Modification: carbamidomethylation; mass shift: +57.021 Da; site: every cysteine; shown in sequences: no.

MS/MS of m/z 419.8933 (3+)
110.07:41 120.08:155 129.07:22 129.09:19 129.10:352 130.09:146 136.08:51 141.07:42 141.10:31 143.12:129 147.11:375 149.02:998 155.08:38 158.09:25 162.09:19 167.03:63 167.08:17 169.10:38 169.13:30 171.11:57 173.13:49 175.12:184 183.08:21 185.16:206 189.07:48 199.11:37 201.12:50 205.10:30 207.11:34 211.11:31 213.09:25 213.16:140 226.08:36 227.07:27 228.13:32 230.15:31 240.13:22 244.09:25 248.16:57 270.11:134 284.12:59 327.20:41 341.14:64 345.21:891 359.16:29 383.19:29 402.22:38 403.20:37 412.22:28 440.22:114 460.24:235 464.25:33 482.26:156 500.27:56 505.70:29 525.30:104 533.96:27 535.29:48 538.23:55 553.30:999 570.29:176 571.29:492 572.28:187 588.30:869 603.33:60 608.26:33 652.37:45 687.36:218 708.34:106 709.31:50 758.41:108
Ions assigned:
147.11 → y1 +K
248.16 → y2 +T
345.21 → y3 +P
460.24 → y4 +D
588.30 → y5 +Q
758.41 → y7 +AV
213.16 → b2 +VL
500.27 → b5 +GTE
129.10 → y1-H2O
130.09 → y1-NH3
230.15 → y2-H2O
327.20 → y3-H2O
570.29 → y5-H2O
571.29 → y11-NH3(2+)
482.26 → b5-H2O
553.30 → b6-H2O
652.37 → b7-H2O
185.16 → a2
143.12 → internal LG-CO
171.11 → internal LG
199.11 → internal PT
213.09 → internal DP
228.13 → internal VQ
244.09 → internal QD
341.14 → internal QDP
359.16 → internal GTEA
440.22 → internal VQDP
ID: VLGTEAVQDPTK
Confidence: 99%
Alternative assignments: none close
PTMs: none | Elemental formula: C54H92N14O20 | Precursor mass error: -2.5 ppm | Bonds covered: 7 of 11 | From protein: U4/U6 small nuclear ribonucleoprotein Prp3 (PRPF3, O43395) | Position in protein: 484-495 | Taxon: Homo sapiens | Neutral mass: 1256.658 Da

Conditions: The sample was obtained from Homo sapiens. The proteins had been digested by trypsin. Fragmentation was done with HCD.